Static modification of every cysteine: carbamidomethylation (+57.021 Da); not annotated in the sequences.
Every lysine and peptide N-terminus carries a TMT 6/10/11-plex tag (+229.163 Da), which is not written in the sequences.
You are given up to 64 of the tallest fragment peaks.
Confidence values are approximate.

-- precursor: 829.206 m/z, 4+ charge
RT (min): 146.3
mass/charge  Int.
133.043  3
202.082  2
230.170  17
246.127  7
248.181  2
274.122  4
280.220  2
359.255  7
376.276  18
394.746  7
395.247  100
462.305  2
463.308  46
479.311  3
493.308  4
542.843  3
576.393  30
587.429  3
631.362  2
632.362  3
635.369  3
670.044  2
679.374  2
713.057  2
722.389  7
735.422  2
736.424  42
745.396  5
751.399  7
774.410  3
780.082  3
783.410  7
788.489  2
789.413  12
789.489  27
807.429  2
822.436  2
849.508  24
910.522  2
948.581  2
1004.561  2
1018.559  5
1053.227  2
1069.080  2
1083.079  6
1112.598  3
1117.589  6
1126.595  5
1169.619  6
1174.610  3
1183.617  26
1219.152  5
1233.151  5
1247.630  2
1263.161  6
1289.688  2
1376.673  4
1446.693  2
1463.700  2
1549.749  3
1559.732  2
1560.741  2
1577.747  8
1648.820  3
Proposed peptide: KSDPVVSYRETVSEESNVLCLSK - very high
Molecular formula: C135[13C]12H244N33[15N]3O47S | Calculated mass: 3312.7844 Da | Bonds covered: 14 of 22 | Protein: Elongation factor 2 (EEF2, P13639) | Measured neutral mass: 3312.795 Da
Peak labels:
m/z 376.276: y1+
m/z 463.308: y2+
m/z 576.393: y3+
m/z 736.424: y4+
m/z 849.508: y5+
m/z 948.581: y6+
m/z 1263.161: y20++
m/z 587.429: b1+
m/z 789.489: b3+
m/z 395.247: b3++
m/z 493.308: b5++
m/z 542.843: b6++
m/z 910.522: b12++
m/z 1018.559: b14++
m/z 679.374: b14+++
m/z 1083.079: b15++
m/z 722.389: b15+++
m/z 1126.595: b16++
m/z 751.399: b16+++
m/z 1183.617: b17++
m/z 789.413: b17+++
m/z 1233.151: b18++
m/z 822.436: b18+++
m/z 1289.688: b19++
m/z 1117.589: b16-H2O++
m/z 1174.610: b17-H2O++
m/z 202.082: internal-SN
m/z 246.127: internal-LC-CO
m/z 274.122: internal-LC
m/z 133.043: immonium C(cam)
m/z 230.170: cleaved tag

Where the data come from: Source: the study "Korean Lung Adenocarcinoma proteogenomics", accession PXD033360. The biological material was derived from Homo sapiens. Sample details: material: lung tissue; clinical group: never-smoker lung adenocarcinoma without EGFR or ALK alteration; extract: tryptic peptides, high-pH reversed-phase fraction, global proteome; fraction: 22. Digestion: trypsin. MS/MS on Q Exactive, fragmentation by HCD.